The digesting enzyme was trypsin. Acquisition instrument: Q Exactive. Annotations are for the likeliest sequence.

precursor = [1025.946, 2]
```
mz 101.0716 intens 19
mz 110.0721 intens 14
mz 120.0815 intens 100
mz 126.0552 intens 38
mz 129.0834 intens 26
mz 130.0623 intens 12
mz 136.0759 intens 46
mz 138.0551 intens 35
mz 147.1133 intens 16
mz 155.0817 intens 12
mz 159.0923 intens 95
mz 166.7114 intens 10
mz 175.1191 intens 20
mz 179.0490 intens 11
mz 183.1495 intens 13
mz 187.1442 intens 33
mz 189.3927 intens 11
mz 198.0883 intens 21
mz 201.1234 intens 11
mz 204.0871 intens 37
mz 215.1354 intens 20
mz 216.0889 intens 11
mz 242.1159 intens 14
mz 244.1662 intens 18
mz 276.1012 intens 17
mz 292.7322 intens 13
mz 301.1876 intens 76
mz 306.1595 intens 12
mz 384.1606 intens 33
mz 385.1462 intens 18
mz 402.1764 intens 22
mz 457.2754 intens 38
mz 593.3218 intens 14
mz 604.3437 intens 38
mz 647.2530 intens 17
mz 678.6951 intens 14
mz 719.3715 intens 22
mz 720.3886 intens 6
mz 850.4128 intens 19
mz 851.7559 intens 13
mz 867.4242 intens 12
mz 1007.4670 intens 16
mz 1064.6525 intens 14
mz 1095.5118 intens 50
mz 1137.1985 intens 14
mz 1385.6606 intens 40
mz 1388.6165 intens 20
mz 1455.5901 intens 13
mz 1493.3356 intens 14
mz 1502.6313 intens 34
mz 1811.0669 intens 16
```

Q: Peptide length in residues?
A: 17 amino acid residues.

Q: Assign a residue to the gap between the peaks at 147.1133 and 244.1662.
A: The gap is 97.0529, which matches proline (P), residue mass 97.0528.

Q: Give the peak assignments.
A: [(147.11, "y1 +K"), (244.17, "y2 +P"), (301.19, "y3 +G"), (457.28, "y5 +GV"), (604.34, "y6 +F"), (719.37, "y7 +D"), (1095.51, "y10 +NDF"), (1502.63, "y13 +DEY"), (402.18, "b3 +QSW"), (198.09, "b2-H2O"), (384.16, "b3-H2O"), (385.15, "b3-NH3"), (647.25, "b5-NH3"), (101.07, "a1"), (155.08, "internal-GP"), (120.08, "F immonium"), (136.08, "Y immonium"), (159.09, "W immonium")]

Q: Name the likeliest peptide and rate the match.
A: QSWFDEYNDFDFGVGPK - 99%

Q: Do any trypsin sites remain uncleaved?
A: No.

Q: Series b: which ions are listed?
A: b3.

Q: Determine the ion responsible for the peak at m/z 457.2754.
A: m/z 457.2754 corresponds to y5, i.e. the last 5 residues (GVGPK), charge 1+.